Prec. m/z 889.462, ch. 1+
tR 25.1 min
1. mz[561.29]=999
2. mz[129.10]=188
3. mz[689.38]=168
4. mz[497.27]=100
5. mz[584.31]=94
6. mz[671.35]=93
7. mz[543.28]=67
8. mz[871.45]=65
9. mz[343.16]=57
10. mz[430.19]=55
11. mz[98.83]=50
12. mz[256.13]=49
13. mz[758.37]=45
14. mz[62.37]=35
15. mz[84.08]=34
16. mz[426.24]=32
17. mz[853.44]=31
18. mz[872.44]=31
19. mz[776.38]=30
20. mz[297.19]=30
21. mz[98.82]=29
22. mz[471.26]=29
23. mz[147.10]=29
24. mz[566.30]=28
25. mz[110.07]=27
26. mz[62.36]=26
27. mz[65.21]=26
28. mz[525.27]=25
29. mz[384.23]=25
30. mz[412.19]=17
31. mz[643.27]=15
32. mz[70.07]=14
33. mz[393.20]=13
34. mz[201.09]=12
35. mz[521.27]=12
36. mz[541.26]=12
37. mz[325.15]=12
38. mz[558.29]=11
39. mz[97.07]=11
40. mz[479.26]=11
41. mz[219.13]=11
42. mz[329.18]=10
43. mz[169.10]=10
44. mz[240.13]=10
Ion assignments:
m/z 219.13: y2
m/z 393.20: y4
m/z 561.29: y6
m/z 689.38: y7
m/z 201.09: b2
m/z 329.18: b3
m/z 426.24: b4
m/z 497.27: b5
m/z 584.31: b6
m/z 671.35: b7
m/z 758.37: b8
m/z 543.28: y6-H2O
m/z 479.26: b5-H2O
m/z 566.30: b6-H2O
m/z 871.45: precursor-H2O
m/z 872.44: precursor-NH3
m/z 169.10: int(PA)
m/z 256.13: int(PAS)
m/z 297.19: int(KPA)
m/z 343.16: int(PASS)
m/z 384.23: int(KPAS)
m/z 430.19: int(PASSS)
m/z 70.07: imm. P
m/z 84.08: imm. K-NH3
Putative IDs:
- AEKPASSSL, probability 99%
Formula: C37H64N10O15; Monoisotopic mass: 888.4553 Da; Explained intensity: 77%; Cleavages seen: 7 of 8; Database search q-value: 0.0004; Taxon: Homo sapiens; Neutral mass: 888.455 Da; Stretches of unproven order: A1-E2

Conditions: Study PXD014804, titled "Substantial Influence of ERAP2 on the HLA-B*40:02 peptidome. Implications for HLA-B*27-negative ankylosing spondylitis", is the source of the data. The sample was obtained from Homo sapiens. Conditions of this sample: strain: HMy2.C1R transfected with HLA-B*40:02; material: B lymphoblastoid cells; extract: HLA class I-bound peptides (W6/32 immunoaffinity, acid elution). Digestion protocol: none (no protease). The peptide ions were fragmented by HCD; the mass spectrometer was Q Exactive.